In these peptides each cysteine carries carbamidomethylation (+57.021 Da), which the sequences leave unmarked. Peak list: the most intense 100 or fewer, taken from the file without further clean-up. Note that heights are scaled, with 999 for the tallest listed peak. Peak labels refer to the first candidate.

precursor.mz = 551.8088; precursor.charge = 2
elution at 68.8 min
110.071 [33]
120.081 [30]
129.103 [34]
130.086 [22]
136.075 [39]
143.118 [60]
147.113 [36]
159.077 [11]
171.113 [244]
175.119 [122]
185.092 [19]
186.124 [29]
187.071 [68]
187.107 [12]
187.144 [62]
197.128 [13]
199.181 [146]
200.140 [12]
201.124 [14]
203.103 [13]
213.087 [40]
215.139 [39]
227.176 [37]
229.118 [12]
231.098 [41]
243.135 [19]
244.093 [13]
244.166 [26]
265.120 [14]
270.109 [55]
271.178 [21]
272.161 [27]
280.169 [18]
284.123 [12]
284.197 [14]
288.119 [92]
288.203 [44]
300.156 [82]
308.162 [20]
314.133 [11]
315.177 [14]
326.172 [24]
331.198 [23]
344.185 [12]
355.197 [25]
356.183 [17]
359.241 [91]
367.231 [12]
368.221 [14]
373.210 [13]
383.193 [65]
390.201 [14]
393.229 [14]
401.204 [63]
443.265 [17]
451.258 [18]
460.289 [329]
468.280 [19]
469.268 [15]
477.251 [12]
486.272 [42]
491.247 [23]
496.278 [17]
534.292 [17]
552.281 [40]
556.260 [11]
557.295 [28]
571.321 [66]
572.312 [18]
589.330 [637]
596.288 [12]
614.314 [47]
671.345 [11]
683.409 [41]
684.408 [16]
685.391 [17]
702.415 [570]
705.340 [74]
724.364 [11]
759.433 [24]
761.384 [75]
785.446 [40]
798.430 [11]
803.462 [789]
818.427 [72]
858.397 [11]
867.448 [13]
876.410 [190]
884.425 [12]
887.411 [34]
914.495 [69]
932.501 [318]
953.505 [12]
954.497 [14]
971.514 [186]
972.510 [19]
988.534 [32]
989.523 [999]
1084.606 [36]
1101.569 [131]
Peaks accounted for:
mz,ion
143.118,a2
159.077,int GE-CO
171.113,b2
175.119,y1
187.071,int GE
187.144,int TL-CO
197.128,int TL-H2O
203.103,int ET-CO
213.087,int ET-H2O
215.139,int TL
231.098,int ET
243.135,int LE
270.109,int GET-H2O
271.178,y2-NH3
272.161,a3
288.119,int GET
288.203,y2
300.156,b3
326.172,int ETL-H2O
344.185,int ETL
359.241,y3
373.210,a4
383.193,b4-H2O
393.229,y7-H2O 2+
401.204,b4
443.265,y4-NH3
460.289,y4
496.278,b5-H2O
571.321,y5-H2O
589.330,y5
685.391,y6-NH3
702.415,y6
785.446,y7-H2O
803.462,y7
914.495,y8-H2O
932.501,y8
971.514,y9-H2O
972.510,y9-H2O 13C
989.523,y9
Ranking:
  LGETLETALR | 99%
Modified residues: none
Error: +0.1 ppm
Cleavages seen: 9 of 9
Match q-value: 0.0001

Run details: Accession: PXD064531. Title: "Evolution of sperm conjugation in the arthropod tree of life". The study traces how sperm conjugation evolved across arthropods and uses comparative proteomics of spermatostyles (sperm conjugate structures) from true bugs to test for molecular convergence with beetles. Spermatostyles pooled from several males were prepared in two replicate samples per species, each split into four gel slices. The protease here was trypsin. The experiment used Orbitrap Fusion Lumos as its mass spectrometer.